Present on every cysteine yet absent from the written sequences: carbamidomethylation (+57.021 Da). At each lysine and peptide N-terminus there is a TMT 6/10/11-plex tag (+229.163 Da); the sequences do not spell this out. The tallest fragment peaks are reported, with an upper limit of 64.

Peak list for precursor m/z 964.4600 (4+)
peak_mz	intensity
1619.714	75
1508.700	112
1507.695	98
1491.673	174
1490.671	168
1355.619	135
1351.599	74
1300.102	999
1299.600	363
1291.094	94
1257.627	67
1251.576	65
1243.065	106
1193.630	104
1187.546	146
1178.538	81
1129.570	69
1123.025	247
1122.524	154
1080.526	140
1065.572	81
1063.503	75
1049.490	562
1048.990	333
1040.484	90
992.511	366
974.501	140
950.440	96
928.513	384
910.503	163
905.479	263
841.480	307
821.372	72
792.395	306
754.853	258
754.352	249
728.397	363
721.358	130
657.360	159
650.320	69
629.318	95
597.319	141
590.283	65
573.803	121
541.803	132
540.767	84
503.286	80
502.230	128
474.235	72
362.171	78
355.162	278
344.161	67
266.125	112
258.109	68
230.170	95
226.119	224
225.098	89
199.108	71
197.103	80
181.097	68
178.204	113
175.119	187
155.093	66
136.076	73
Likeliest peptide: LCM(+15.99)AALSHQPQEFPTYVEPTNDEICEAFRR - fairly high
Chemical formula: C164[13C]4H257N44[15N]O53S3; Bond coverage: 13 of 29; Source protein: Vitamin D-binding protein (Gc, P21614); Location: 121-150; Observed mass: 3853.811 Da; Order taken from the database: L1-C2, P10-E12, P14-E18, P19-D22, E23-R29
Interpreted peaks: 136.076: Y immonium, 175.119: y(1), 230.170: intact tag, 344.161: internal PTY-H2O, 355.162: internal PQE, 362.171: internal PTY, 502.230: internal PQEF, 503.286: b(2), 540.767: y(8)^2, 590.283: internal PTYVE, 629.318: b(9)^2, 650.320: b(3), 657.360: b(4)-CH4SO, 721.358: b(4), 728.397: b(5)-CH4SO, 754.352: y(12)^2, 754.853: y(12)^2 isotope, 792.395: b(5), 821.372: y(6)-NH3, 841.480: b(6)-CH4SO, 905.479: b(6), 928.513: b(7)-CH4SO, 974.501: b(7)-H2O, 992.511: b(7), 1040.484: y(17)-NH3^2, 1048.990: y(17)^2, 1049.490: y(17)^2 isotope, 1063.503: y(8)-NH3, 1065.572: b(8)-CH4SO, 1080.526: y(8), 1122.524: y(18)^2, 1123.025: y(18)^2 isotope, 1129.570: b(8), 1193.630: b(9)-CH4SO, 1257.627: b(9), 1291.094: y(21)-NH3^2, 1299.600: y(21)^2, 1300.102: y(21)^2 isotope, 1490.671: y(12)-NH3, 1491.673: y(12)-NH3 isotope, 1507.695: y(12), 1508.700: y(12) isotope, 1619.714: y(13)-NH3

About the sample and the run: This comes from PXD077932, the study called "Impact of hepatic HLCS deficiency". The sample material stems from Mus musculus. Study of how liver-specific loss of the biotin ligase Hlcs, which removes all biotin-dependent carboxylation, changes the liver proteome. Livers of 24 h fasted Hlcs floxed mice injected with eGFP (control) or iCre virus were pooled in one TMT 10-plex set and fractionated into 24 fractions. The enzyme used for digestion was trypsin. The instrument was Orbitrap Fusion Lumos, and the fragmentation method was HCD.